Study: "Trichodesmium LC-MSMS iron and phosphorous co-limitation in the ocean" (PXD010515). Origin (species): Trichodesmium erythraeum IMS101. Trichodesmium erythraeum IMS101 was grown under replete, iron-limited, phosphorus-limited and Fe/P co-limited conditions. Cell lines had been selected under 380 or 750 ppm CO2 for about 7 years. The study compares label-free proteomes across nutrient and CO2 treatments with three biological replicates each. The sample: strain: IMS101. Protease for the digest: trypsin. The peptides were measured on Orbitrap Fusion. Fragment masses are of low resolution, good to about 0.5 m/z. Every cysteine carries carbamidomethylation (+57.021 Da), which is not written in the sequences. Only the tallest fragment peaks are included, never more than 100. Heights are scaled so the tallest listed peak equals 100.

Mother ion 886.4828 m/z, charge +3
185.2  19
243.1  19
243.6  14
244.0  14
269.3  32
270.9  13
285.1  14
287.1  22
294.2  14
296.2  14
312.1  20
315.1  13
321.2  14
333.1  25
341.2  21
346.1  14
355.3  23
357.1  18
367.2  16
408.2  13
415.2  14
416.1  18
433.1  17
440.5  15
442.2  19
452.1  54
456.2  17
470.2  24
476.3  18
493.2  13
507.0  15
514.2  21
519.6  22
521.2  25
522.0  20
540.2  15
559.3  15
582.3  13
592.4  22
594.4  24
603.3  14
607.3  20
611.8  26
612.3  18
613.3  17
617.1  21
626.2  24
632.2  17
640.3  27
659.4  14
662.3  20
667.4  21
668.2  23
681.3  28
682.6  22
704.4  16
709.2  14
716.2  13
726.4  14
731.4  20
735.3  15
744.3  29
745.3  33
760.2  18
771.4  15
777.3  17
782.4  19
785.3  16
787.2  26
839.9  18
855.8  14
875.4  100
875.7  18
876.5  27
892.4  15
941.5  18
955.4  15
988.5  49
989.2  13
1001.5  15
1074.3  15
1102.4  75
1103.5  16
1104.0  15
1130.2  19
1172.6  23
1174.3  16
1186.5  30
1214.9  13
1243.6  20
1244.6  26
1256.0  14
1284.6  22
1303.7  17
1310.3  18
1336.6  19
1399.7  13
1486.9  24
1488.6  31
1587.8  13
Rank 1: (pyro)-QLSGTSFATPVVSGVAALLMSLQLQR [90%]
Mods: cyclisation to pyroglutamate on the N-terminus
Chemical formula: C118H197N31O36S
Theoretical neutral mass: 2656.4258 Da
Mass error: +0.3 ppm
Bond coverage: 12 of 25
Species: Trichodesmium erythraeum
Measured neutral mass: 2656.427 Da
Interpreted peaks: y3 (416.1) | y6 (744.3) | y7 (875.4) | y8 (988.5) | y10 (1172.6) | y11 (1243.6) | y13 (1399.7) | y14 (1486.9) | b3 (312.1) | b5 (470.2) | b7 (704.4) | b21(2+) (1001.5) | y2-H2O (285.1) | y6-H2O (726.4) | b5-H2O (452.1) | b6-NH3 (540.2) | a4 (341.2) | a5 (442.2)